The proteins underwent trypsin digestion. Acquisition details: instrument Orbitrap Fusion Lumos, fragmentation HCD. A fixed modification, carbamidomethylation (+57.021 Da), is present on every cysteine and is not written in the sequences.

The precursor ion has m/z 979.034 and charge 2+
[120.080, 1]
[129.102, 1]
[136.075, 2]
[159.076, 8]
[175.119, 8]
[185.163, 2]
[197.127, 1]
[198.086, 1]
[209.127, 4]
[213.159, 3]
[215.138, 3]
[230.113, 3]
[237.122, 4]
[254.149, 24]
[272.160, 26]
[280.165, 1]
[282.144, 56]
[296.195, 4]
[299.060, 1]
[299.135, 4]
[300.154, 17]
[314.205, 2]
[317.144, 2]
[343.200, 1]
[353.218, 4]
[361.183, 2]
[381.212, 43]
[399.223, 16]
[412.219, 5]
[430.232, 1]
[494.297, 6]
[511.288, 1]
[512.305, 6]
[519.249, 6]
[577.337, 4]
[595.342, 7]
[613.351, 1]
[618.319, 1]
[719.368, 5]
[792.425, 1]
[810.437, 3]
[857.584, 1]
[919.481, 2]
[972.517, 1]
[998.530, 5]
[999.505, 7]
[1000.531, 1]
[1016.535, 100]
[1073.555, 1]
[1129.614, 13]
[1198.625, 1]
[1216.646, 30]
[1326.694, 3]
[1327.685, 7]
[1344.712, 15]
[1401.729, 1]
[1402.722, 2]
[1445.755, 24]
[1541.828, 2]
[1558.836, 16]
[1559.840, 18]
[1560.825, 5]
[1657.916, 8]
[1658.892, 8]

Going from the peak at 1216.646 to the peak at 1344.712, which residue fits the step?
The spacing comes out at 128.066. That corresponds to glutamine (Q), residue mass 128.059.

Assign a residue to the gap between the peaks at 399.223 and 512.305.
The spacing of 113.082 matches leucine or isoleucine (L/I), whose residue mass is 113.084.

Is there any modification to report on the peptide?
The answer is no.

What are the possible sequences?
GEIVLTQSIPSLTVSAGER, probability 0.95

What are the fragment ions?
* 1016.535 = y10
* 282.144 = b3-H2O
* 381.212 = b4-H2O
* 1216.646 = y12
* 272.160 = a3
* 1445.755 = y14
* 1559.840 = y15 13C
* 300.154 = b3
* 1558.836 = y15
* 399.223 = b4
* 1344.712 = y13
* 1129.614 = y11
* 175.119 = y1
* 159.076 = a2
* 1657.916 = y16
* 595.342 = b6-H2O
* 999.505 = y10-NH3
* 1327.685 = y13-NH3
* 519.249 = y5
* 512.305 = b5
* 494.297 = b5-H2O
* 998.530 = y10-H2O
* 719.368 = y7
* 299.135 = internal TQS-H2O
* 296.195 = internal VLT-H2O
* 215.138 = internal LT
* 1326.694 = y13-H2O
* 230.113 = internal TQ
* 213.159 = internal IV
* 810.437 = b8-H2O
* 1541.828 = y15-NH3
* 919.481 = y9
* 361.183 = y3
* 317.144 = internal TQS
* 185.163 = internal IV-CO
* 314.205 = internal VLT
* 1198.625 = y12-H2O
* 618.319 = y6
* 197.127 = internal LT-H2O
* 613.351 = b6

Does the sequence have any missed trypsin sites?
The peptide contains none.

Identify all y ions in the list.
y1, y3, y5, y6, y7, y9, y10, y11, y12, y13, y14, y15 and y16.

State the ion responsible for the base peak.
m/z 1016.535 = y10; the last 10 residues (PSLTVSAGER), charge 1+.